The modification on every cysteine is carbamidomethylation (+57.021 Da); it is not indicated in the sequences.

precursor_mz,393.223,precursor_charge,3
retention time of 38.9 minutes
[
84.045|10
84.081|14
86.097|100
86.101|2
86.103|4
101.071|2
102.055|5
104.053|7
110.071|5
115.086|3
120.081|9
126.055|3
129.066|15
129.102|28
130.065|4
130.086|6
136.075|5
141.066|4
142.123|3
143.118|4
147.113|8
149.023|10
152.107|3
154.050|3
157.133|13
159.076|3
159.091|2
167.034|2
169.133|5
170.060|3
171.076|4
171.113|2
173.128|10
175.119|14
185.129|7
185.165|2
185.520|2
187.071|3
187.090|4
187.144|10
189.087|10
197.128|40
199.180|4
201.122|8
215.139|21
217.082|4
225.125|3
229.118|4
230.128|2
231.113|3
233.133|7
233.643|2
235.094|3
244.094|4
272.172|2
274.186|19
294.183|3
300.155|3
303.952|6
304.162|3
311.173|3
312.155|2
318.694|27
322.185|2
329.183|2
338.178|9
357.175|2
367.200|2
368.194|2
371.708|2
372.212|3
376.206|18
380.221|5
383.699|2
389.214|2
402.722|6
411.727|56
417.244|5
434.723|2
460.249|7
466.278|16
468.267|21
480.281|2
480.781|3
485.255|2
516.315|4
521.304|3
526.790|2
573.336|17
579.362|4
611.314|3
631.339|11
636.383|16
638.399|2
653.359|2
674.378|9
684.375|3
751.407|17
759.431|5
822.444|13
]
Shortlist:
#1 EIIADGLKYR [confident, 99%]
Formula: C53H88N14O16
Theoretical neutral mass: 1176.6503 Da
Share of listed intensity explained: 52%
Cleavages seen: 8 of 9
Precursor neutral mass: 1176.647 Da
Order not shown by the fragments: E1-I2
Assignments: {"E-H2O immonium": 84.05, "K-NH3 immonium": 84.08, "L/I immonium": 86.10, "a1": 102.06, "Y immonium": 136.08, "GL-CO internal": 143.12, "IA-CO internal": 157.13, "AD-CO internal": 159.08, "GL internal": 171.11, "y1": 175.12, "IA internal": 185.13, "AD internal": 187.07, "a2": 215.14, "b2-H2O": 225.13, "y3++": 233.64, "ADG internal": 244.09, "IAD internal": 300.16, "y5++": 318.69, "y2": 338.18, "IADG internal": 357.18, "y6-H2O++": 367.20, "y6++": 376.21, "y7-H2O++": 402.72, "y7++": 411.73, "y3": 466.28, "y8++": 468.27, "y4": 579.36, "y5": 636.38, "y6": 751.41, "y7": 822.44}

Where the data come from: Biological source: Mus musculus. Enzyme used for proteolysis: trypsin. Fragmentation: HCD; instrument: Q Exactive HF.